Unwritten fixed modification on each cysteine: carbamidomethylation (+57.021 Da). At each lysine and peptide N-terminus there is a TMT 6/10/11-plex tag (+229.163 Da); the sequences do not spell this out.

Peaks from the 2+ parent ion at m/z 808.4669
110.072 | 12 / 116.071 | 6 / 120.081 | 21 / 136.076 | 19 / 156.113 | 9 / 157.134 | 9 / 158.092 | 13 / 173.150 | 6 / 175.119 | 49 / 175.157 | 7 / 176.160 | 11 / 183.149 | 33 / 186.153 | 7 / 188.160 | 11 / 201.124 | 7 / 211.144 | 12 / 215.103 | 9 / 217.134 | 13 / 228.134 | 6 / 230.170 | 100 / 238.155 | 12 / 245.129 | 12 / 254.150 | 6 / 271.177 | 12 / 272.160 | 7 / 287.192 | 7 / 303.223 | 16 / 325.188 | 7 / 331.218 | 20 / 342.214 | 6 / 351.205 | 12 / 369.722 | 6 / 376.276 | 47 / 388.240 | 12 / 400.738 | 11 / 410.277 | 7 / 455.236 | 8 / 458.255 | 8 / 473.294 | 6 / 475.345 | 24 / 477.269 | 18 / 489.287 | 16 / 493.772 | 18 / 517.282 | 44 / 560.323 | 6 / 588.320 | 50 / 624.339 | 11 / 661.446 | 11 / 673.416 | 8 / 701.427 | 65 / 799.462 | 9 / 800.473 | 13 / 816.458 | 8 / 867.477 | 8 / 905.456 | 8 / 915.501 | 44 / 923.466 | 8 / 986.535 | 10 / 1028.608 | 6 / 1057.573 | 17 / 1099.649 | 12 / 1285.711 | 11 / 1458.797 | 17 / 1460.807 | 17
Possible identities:
* TGEAIVDAALSALR (confidence 99%)
Chemical formula: C67[13C]4H123N18[15N]O23
Theoretical neutral mass: 1614.9144 Da
Backbone bonds with an ion: 9 of 13
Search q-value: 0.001
From protein: Protein disulfide-isomerase A6 (Pdia6, Q922R8)
Position in protein: 119-132
Residues the ladder does not order: I5-V6, L10-L13
Peak assignments: 175.119 y1; 701.427 y7; 816.458 y8; 1028.608 y10; 1099.649 y11; 1285.711 y13; 331.218 b1; 388.240 b2; 517.282 b3; 588.320 b4; 800.473 b6; 915.501 b7; 986.535 b8; 1057.573 b9; 158.092 y1-NH3; 271.177 y2-NH3; 342.214 y3-NH3; 303.223 a1; 489.287 a3; 560.323 a4; 799.462 precursor-H2O(2+); 201.124 int(LS); 215.103 int(VD); 254.150 int(ALS-H2O); 272.160 int(ALS); 230.170 cleaved tag

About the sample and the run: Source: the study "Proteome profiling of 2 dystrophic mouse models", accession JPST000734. Source organism: Mus musculus. Conditions of this sample: strain: C57BL/6 background; material: tibialis anterior muscle; health: mixed: healthy and Duchenne muscular dystrophy models; time: 16 weeks of age; multiplexed genotypes: wild type, mdx, mdx52 (3 mice each); fraction: IEF fraction 32. The sample was digested using trypsin. For these measurements the instrument was Q Exactive and fragmentation was done by HCD.